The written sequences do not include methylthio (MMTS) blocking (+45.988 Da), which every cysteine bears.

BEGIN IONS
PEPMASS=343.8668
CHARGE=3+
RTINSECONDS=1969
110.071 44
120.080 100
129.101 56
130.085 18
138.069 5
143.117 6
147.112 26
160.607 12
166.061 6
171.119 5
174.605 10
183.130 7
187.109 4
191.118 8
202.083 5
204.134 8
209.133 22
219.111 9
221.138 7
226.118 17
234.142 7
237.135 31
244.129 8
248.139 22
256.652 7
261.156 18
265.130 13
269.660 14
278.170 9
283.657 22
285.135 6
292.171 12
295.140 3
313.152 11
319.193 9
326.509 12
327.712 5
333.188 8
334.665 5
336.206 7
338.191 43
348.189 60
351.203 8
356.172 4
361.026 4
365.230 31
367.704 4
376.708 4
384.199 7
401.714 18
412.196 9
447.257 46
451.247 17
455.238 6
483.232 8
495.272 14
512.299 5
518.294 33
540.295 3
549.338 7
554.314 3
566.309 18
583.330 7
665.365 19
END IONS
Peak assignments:
120.080 → imm F
348.189 → y(3)
129.101 → y(1)-H2O
447.257 → y(4)
110.071 → imm H
338.191 → prec-NH3+++
518.294 → y(5)
365.230 → b(3)
237.135 → int. VH
147.112 → y(1)
283.657 → b(5)-NH3++
248.139 → b(4)-NH3++
665.365 → y(6)
566.309 → b(5)-NH3
401.714 → y(7)++
261.156 → y(2)
130.085 → y(1)-NH3
451.247 → y(8)++
495.272 → b(4)-NH3
292.171 → b(5)++
174.605 → b(3)-NH3++
219.111 → int. FA
191.118 → int. FA-CO
333.188 → y(6)++
244.129 → y(2)-NH3
583.330 → b(5)
256.652 → b(4)++
455.238 → int. VHFA
285.135 → int. HF
202.083 → int. SN
512.299 → b(4)
376.708 → b(7)-NH3++
356.172 → int. HFA
187.109 → int. VS
Assignment: KVHFAVSNK
Estimated confidence: confident
PTMs: none
Elemental formula: C47H76N14O12
Calculated mass: 1028.5767 Da
Precursor error: +1.8 ppm
Backbone bonds with an ion: 8 of 8
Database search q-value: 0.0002
Protein match: protein disulfide-isomerase (HPBE_LOCUS18372, A0A183G8Y5)
Neutral mass: 1028.579 Da
Residues the ladder does not order: none

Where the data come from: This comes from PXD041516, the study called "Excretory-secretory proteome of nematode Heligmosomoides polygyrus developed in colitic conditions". The sample was taken from Heligmosomoides polygyrus bakeri. Conditions of this sample: material: excretory-secretory products; time: L4 stage (6 days post infection). Proteins were digested with trypsin. Acquisition was done on LTQ Orbitrap Elite.